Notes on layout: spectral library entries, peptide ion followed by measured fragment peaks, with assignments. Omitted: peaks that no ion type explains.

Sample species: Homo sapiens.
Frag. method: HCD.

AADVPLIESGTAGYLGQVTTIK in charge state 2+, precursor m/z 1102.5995
• 115.086|0.07 "a2"
• 143.082|0.14 "b2"
• 147.113|0.07 "y1"
• 258.108|1.00 "b3"
• 324.227|0.30 "int. PLI"
• 329.182|0.34 "a4"
• 357.175|0.24 "b4"
• 361.245|0.12 "y3"
• 453.271|0.18 "int. PLIE"
• 454.229|0.14 "b5"
• 462.291|0.14 "y4"
• 561.359|0.09 "y5"
• 746.442|0.26 "y7"
• 859.517|0.12 "y8"
• 1079.598|0.20 "y10"
• 1150.628|0.13 "y11"
• 1308.697|0.12 "y13"
• 1309.699|0.15 "y13 13C"
Reliability: very strong, 99%

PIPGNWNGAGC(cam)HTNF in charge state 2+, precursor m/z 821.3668
• 110.071|0.12 "imm(H)"
• 120.081|0.06 "imm(F)"
• 155.082|0.15 "int. PG"
• 159.092|0.07 "imm(W)"
• 183.149|1.00 "a2"
• 211.144|0.22 "b2"
• 216.098|0.07 "int. TN"
• 239.114|0.06 "int. HT"
• 263.103|0.05 "y2-NH3"
• 269.125|0.43 "int. PGN"
• 273.135|0.06 "int. NW-CO"
• 280.129|0.05 "y2"
• 298.098|0.04 "int. C(cam)H"
• 301.130|0.04 "int. NW"
• 455.205|0.10 "int. PGNW"
• 456.167|0.04 "int. GC(cam)HT"
• 500.226|0.06 "y4-H2O"
• 518.237|0.16 "y4"
• 707.292|0.07 "y13-H2O++"
• 716.296|0.15 "y13++"
• 735.287|0.15 "y6"
• 806.325|0.06 "y7"
• 845.335|0.07 "y8-H2O"
• 846.320|0.07 "y8-NH3"
• 863.348|0.20 "y8"
• 959.380|0.04 "y9-H2O"
• 960.361|0.06 "y9-NH3"
• 977.389|0.15 "y9"
• 1163.467|0.07 "y10"
• 1317.508|0.05 "y12-NH3"
• 1334.529|0.09 "y12"
• 1413.579|0.05 "y13-H2O"
• 1414.562|0.12 "y13-NH3"
• 1431.588|0.25 "y13"
Reliability: very strong, 99%

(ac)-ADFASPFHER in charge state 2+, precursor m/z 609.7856
• 110.072|0.04 "imm(H)"
• 114.056|0.03 "b1"
• 120.082|1.00 "imm(F)"
• 175.120|0.10 "y1"
• 219.113|0.02 "int. FA"
• 229.083|0.18 "b2"
• 235.109|0.18 "int. DF-CO"
• 263.103|0.05 "int. DF"
• 304.162|0.05 "y2"
• 306.145|0.15 "int. FAS"
• 334.142|0.04 "int. DFA"
• 343.177|0.15 "y5++"
• 348.155|0.23 "a3"
• 376.152|0.47 "b3"
• 377.683|0.02 "y6-H2O++"
• 386.694|0.21 "y6++"
• 422.206|0.02 "y7++"
• 441.222|0.12 "y3"
• 447.189|0.17 "b4"
• 495.746|0.08 "y8++"
• 511.234|0.03 "int. PFHE"
• 588.292|0.05 "y4"
• 668.313|0.08 "y5-NH3"
• 685.345|0.89 "y5"
• 755.358|0.03 "y6-NH3"
• 772.377|0.78 "y6"
• 826.389|0.03 "y7-NH3"
• 843.415|0.64 "y7"
• 990.484|0.09 "y8"
• 1105.508|0.03 "y9"
Reliability: very strong, 99%

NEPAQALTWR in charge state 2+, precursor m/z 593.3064
• 141.103|0.10 "int. PA-CO"
• 169.098|0.11 "int. PA"
• 175.120|0.06 "y1"
• 200.105|0.02 "int. AQ"
• 216.100|0.29 "a2"
• 226.084|0.15 "b2-H2O"
• 244.095|0.16 "b2"
• 297.158|0.14 "int. PAQ"
• 324.121|0.01 "b3-NH3"
• 341.148|0.03 "b3"
• 361.201|0.05 "y2"
• 368.196|0.06 "int. PAQA"
• 378.715|0.04 "y6-H2O++"
• 387.716|0.02 "y6++"
• 412.186|0.01 "b4"
• 462.251|0.15 "y3"
• 471.765|0.56 "y8++"
• 481.283|0.03 "int. PAQAL"
• 575.339|0.17 "y4"
• 646.372|0.30 "y5"
• 756.421|0.02 "y6-H2O"
• 757.407|0.05 "y6-NH3"
• 774.430|0.34 "y6"
• 828.440|0.02 "y7-NH3"
• 845.469|0.23 "y7"
• 925.495|0.02 "y8-NH3"
• 942.523|1.00 "y8"
Reliability: very strong, 99%

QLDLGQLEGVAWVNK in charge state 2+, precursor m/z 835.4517
• 129.102|0.48 "y1-H2O"
• 130.086|0.17 "y1-NH3"
• 147.112|0.32 "y1"
• 159.091|0.70 "imm(W)"
• 171.112|0.21 "int. LG"
• 201.123|0.18 "int. LD-CO"
• 214.155|0.95 "a2"
• 225.123|0.56 "b2-NH3"
• 228.134|0.26 "int. GVA"
• 229.118|0.23 "int. LD"
• 242.149|0.89 "b2"
• 244.129|0.16 "y2-NH3"
• 258.123|0.29 "int. AW"
• 261.155|1.00 "y2"
• 286.140|0.17 "int. DLG"
• 299.171|0.33 "int. LGQ"
• 339.166|0.64 "b3-H2O"
• 340.150|0.48 "b3-NH3"
• 357.175|0.61 "b3"
• 360.223|0.66 "y3"
• 452.248|0.15 "b4-H2O"
• 453.232|0.36 "b4-NH3"
• 509.270|0.19 "b5-H2O"
• 510.255|0.34 "b5-NH3"
• 527.279|0.22 "b5"
• 546.302|0.78 "y4"
• 617.340|0.76 "y5"
• 638.313|0.25 "b6-NH3"
• 773.430|0.33 "y7"
• 902.469|0.44 "y8"
• 936.464|0.19 "b9-H2O"
• 1015.552|0.45 "y9"
• 1035.545|0.22 "b10-H2O"
• 1106.582|0.29 "b11-H2O"
• 1143.600|0.19 "y10"
• 1200.638|0.36 "y11"
Reliability: very strong, 99%